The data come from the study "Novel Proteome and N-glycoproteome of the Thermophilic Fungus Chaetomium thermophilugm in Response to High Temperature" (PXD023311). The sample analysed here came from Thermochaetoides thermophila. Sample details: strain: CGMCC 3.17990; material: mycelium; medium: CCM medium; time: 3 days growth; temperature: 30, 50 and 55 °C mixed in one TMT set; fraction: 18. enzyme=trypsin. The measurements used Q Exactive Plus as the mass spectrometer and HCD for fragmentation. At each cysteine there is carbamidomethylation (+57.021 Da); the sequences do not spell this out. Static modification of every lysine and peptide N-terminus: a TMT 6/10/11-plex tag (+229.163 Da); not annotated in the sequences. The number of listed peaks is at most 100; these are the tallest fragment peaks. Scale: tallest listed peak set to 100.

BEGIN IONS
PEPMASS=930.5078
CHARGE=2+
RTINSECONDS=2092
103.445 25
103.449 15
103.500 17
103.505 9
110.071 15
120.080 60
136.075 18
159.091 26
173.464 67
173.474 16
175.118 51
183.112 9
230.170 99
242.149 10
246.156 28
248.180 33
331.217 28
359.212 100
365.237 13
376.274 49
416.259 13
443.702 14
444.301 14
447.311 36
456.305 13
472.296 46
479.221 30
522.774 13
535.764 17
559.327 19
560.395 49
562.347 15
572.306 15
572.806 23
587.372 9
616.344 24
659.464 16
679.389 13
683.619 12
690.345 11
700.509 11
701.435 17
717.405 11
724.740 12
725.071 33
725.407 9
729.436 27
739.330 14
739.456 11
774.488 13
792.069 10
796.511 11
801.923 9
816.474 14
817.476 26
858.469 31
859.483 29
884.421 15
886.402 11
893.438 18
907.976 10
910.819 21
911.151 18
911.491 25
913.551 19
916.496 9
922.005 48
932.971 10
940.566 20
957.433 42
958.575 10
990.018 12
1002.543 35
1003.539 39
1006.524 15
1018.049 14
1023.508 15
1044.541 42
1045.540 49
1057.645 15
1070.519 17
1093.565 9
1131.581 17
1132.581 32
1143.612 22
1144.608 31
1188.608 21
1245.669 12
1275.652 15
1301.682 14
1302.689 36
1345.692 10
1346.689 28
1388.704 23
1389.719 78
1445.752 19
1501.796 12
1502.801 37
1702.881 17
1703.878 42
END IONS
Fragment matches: 175.118 = y1, 416.259 = y3, 717.405 = y6, 816.474 = y7, 1002.543 = y9, 1131.581 = y10, 1301.682 = y12, 1388.704 = y13, 1501.796 = y14, 359.212 = b1, 472.296 = b2, 559.327 = b3, 616.344 = b4, 729.436 = b5, 858.469 = b6, 1044.541 = b8, 1143.612 = b9, 1345.692 = b11, 331.217 = a1, 444.301 = a2, 701.435 = a5, 922.005 = parent-NH3++, 230.170 = whole tag, 1003.539 = y9 13C, 1045.540 = b8 13C
First choice: EISGLEGEVMAVLQR
ID confidence: near certain
Competing matches: none
Elemental formula: C77[13C]4H139N20[15N]O26S | Precursor mass error: -0.8 ppm | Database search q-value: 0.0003 | Protein's organism: Chaetomium thermophilum | Measured neutral mass: 1859.001 Da | Order taken from the database: G7-E8, M10-A11, L13-Q14